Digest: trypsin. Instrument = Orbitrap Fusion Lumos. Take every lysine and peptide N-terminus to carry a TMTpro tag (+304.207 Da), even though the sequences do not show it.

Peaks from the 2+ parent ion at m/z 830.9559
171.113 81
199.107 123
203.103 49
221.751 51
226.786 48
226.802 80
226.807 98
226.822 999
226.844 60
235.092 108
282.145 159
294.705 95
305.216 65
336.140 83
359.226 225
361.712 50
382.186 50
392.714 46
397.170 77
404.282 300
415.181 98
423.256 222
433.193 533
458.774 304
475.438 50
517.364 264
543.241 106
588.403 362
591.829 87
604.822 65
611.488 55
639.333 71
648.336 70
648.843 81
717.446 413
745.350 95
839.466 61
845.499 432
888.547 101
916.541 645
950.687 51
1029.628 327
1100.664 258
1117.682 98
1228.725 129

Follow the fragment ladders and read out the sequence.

The precursor ion at m/z 830.9559 carries charge 2+, so its neutral mass is 1659.897 Da.

y ladder as read from the C-terminus, with water plus a proton (19.018) as the base:
y2 235.092: +216.074 = a gap (could be C + L/I, or D + T, or E + S, in either order)
y3 336.140: +101.048 = T
y4 433.193: +97.053 = P
The whole peptide (MH+) lies 1227.71 above the last y ion, matching a gap of unknown composition

Start at 1.007 (a proton) and follow the b series from the N-terminus:
b1 404.282: +403.275 = V with the terminal +304.21
b2 517.364: +113.082 = L/I
b3 588.403: +71.039 = A
b4 717.446: +129.043 = E
b5 845.499: +128.053 = Q
b6 916.541: +71.042 = A
b7 1029.628: +113.087 = L/I
b8 1100.664: +71.036 = A
b9 1228.725: +128.061 = Q

Sequence with mass gaps: VLAEQALAQPT{216.074}. Mass does not tell L from I, so L stands for either.

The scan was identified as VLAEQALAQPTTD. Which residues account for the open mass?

216.074 = TD (calculated 216.075)
The whole peptide comes to 1659.900 Da, against 1659.897 measured.

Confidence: confident
Labelled peaks: 171.113 int. PT-CO; 199.107 int. PT; 203.103 int. TT; 235.092 y2; 305.216 whole tag; 336.140 y3; 404.282 b1; 415.181 y4-H2O; 433.193 y4; 517.364 b2; 543.241 y5-H2O; 588.403 b3; 717.446 b4; 845.499 b5; 888.547 a6; 916.541 b6; 1029.628 b7; 1100.664 b8; 1228.725 b9